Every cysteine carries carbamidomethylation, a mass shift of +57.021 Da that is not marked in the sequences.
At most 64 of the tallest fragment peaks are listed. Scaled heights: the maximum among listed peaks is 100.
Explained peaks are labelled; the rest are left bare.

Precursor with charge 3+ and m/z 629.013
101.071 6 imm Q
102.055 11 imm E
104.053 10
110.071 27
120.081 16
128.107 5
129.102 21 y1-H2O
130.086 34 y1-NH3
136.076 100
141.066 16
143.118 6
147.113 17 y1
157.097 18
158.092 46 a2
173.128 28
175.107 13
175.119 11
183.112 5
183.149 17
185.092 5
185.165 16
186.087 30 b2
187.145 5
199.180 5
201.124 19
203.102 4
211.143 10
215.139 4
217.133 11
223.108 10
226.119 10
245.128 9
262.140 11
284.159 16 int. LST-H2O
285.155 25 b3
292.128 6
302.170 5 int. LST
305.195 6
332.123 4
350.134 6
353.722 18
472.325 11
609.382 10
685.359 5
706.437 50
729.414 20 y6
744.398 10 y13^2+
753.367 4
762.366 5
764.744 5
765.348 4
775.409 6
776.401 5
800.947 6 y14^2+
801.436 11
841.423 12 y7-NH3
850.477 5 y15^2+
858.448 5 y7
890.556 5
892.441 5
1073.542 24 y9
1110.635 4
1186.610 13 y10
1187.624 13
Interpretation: NAVLSTILSQEPLDKEK, almost certain
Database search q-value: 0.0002 | Protein match: Zinc finger protein 292 (Zfp292, Q9Z2U2) | Precursor neutral mass: 1884.017 Da | Stretches of unproven order: N1-A2, S5-I7, S9-Q10, P12-E16

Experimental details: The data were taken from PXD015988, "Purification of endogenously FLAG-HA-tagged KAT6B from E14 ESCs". The sample analysed here came from Mus musculus. Digestion protease: trypsin. Fragmentation was carried out by HCD, with Orbitrap Fusion Lumos as the instrument.